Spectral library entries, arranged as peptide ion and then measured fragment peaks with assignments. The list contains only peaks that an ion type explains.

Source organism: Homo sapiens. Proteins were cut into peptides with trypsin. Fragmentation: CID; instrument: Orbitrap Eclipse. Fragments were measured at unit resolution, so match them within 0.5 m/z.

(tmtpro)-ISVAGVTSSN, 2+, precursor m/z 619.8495
220.11 7 y2
307.14 8 y3
408.17 52 y4
409.15 6 y4 iso1
418.31 11 b1
564.27 8 y6
604.16 19 b3
610.85 16 p-H2O++
635.23 8 y7
675.38 10 b4
704.32 6 a5
732.42 4 b5
821.35 11 y9
831.53 100 b6
832.47 20 b6 iso1
932.54 36 b7
933.50 9 b7 iso1
1019.55 19 b8
Certainty: 99%

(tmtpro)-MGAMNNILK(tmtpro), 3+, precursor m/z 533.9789
451.37 46 y1
452.36 9 y1 iso1
462.38 27 b6++
518.94 100 b7++ or y6++
564.45 39 y2
565.44 9 y2 iso1
575.46 58 b8++
677.46 10 y3
678.47 3 y3 iso1
923.44 4 b6
924.46 2 b6 iso1
Certainty: 85%
Alternatives: (tmtpro)-AC(cam)NC(cam)LLLK(tmtpro): 10%

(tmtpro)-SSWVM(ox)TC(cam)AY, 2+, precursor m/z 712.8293
413.14 26 y3
451.29 24 a2
514.24 53 y4
643.19 17 y5-H2O
661.21 75 y5
662.33 19 y5 iso1
665.34 46 b3
760.27 31 y6
764.43 100 b4
765.42 21 b4 iso1
911.43 94 b5
912.34 17 b5 iso1
1012.51 66 b6
1013.47 16 b6 iso1
1172.50 46 b7
Certainty: 99%